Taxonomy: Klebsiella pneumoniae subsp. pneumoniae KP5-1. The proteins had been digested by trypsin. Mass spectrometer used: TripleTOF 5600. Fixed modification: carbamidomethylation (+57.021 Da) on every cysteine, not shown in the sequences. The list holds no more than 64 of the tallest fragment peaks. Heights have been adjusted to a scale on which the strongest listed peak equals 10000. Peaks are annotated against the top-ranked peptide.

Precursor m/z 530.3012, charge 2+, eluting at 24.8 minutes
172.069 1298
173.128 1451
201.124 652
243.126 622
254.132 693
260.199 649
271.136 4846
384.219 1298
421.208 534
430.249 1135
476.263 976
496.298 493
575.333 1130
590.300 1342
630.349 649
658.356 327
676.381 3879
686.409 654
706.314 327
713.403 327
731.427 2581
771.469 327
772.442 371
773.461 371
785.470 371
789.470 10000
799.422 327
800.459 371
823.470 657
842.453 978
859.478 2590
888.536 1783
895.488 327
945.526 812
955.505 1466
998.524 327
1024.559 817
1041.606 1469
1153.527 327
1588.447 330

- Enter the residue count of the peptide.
  Number of residues: 10.

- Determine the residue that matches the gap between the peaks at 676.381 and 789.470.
  Difference 113.089, in line with leucine or isoleucine (L/I) (residue mass 113.084).

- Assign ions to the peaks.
  172.069: b2
173.128: internal-TV-CO
201.124: internal-TV
271.136: b3
384.219: b4
476.263: y4
575.333: y5
658.356: y6-H2O
676.381: y6
771.469: y7-H2O
772.442: y7-NH3
789.470: y7
888.536: y8
895.488: b9-H2O

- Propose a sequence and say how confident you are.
  NGVLTVTIDK (confident)

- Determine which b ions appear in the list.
  b2, b3 and b4.

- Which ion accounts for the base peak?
  That's y7 at m/z 789.470, in other words the last 7 residues (LTVTIDK), charge 1+.

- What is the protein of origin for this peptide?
  Heat-shock protein Hsp20 (hspA, A0A331ZT10), residues 164 to 173 (shared; other genes: 4).

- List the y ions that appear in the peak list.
  y4, y5, y6, y7 and y8.